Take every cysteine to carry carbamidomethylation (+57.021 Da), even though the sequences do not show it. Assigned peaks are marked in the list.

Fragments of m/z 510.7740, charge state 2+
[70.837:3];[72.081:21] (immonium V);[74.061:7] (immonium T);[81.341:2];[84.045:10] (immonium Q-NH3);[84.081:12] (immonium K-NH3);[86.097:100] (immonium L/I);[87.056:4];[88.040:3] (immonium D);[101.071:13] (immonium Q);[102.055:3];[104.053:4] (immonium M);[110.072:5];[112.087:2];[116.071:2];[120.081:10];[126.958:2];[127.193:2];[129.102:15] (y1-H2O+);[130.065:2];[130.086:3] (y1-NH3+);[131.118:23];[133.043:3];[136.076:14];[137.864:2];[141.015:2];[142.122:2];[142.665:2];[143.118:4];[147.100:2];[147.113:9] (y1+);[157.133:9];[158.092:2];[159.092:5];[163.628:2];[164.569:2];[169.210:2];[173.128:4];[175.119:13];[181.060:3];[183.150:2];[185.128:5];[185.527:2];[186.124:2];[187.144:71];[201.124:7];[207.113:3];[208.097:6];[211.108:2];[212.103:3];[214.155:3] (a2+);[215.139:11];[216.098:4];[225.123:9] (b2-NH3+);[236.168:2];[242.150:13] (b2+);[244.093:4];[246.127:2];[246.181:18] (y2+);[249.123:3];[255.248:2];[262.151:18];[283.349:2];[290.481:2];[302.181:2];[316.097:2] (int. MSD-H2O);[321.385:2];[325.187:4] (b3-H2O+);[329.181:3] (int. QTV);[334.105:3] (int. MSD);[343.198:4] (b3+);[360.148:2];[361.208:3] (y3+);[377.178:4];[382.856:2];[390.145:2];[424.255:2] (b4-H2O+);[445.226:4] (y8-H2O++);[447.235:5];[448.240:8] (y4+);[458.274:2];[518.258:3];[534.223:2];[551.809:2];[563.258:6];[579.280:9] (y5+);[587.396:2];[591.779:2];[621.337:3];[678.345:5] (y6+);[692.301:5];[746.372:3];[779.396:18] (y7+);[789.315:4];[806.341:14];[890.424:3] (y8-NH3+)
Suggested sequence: LQTVMSDVK, probability 99%
Formula: C43H77N11O15S
Theoretical neutral mass: 1019.5321 Da
Intensity explained: 47%
Backbone bonds with an ion: 7 of 8
From protein: Vitellogenin domain-containing protein (apobb.1, A0A8C4GX89)
Position in protein: 2122-2130
Protein's organism: Dicentrarchus labrax
Neutral mass: 1019.533 Da
Order not shown by the fragments: L1-Q2

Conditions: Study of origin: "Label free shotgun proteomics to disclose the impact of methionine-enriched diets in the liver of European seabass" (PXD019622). The sample is from Dicentrarchus labrax. Experimental condition: material: liver; time: 85 days of feeding. Protease for the digest: trypsin. Acquisition was done on Q Exactive.